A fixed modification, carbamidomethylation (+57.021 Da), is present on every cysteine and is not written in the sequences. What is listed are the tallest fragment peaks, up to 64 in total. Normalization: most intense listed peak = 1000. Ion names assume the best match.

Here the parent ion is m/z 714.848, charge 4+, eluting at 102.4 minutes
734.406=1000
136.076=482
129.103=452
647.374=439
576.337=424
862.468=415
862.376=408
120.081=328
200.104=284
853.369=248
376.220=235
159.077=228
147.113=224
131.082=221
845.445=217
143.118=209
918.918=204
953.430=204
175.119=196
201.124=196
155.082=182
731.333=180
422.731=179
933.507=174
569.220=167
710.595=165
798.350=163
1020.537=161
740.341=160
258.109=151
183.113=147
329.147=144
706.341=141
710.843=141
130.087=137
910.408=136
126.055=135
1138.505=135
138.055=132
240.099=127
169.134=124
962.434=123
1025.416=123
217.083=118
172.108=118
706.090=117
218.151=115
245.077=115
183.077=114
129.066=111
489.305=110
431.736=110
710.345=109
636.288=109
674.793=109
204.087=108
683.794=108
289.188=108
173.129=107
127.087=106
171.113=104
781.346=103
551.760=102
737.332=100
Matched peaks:
147.113,y(1) +K
218.151,y(2) +A
289.188,y(3) +A
376.220,y(4) +S
489.305,y(5) +L
576.337,y(6) +S
647.374,y(7) +A
734.406,y(8) +S
862.468,y(9) +Q
431.736,y(9)(2+)
933.507,y(10) +A
1020.537,y(11) +S
200.104,b(2) +QA
329.147,b(3) +E
683.794,b(12)(2+)
740.341,b(13)(2+) +L
862.376,b(15)(2+) +N[Deamidated]E
918.918,b(16)(2+) +L
962.434,b(17)(2+) +S
129.103,y(1)-H2O
130.087,y(1)-NH3
201.124,y(2)-NH3
845.445,y(9)-NH3
422.731,y(9)-H2O(2+)
183.077,b(2)-NH3
569.220,b(5)-NH3
674.793,b(12)-H2O(2+)
731.333,b(13)-H2O(2+)
853.369,b(15)-H2O(2+)
910.408,b(16)-NH3(2+)
953.430,b(17)-H2O(2+)
172.108,a(2)
710.345,p-H2O(4+)
710.595,p-NH3(4+)
131.082,internal-SA-CO
159.077,internal-SA
217.083,internal-N[Deamidated]E-CO
240.099,internal-EQ-H2O
245.077,internal-N[Deamidated]E
258.109,internal-EQ
710.843,p-NH3(4+)+i
Shortlist:
1) QAEQELSDAHEQLN[Deamidated]ELSAQSASLSAAK (confidence 85%)
Formula: C117H190N34O49
Explained intensity: 71%
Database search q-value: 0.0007
Precursor neutral mass: 2855.363 Da
Order not shown by the fragments: Q1-A2, Q4-Q12, N14-E15

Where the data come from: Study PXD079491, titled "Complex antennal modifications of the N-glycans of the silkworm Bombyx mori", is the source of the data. Source organism: Bombyx mori. The study characterises the N-glycome and N-glycoproteome of the silkworm Bombyx mori larvae and pupae, including virus-susceptible and virus-resistant strains, and finds glucuronylated and phosphorylcholine-modified glycans. The deposited run is a HILIC-enriched tryptic glycopeptide sample used to identify which proteins carry these glycans. Recorded for this sample: extract: HILIC glycopeptide enrichment, trypsin in-solution digest. The proteins were cleaved with trypsin. Instrument: Q Exactive HF (fragmentation by HCD).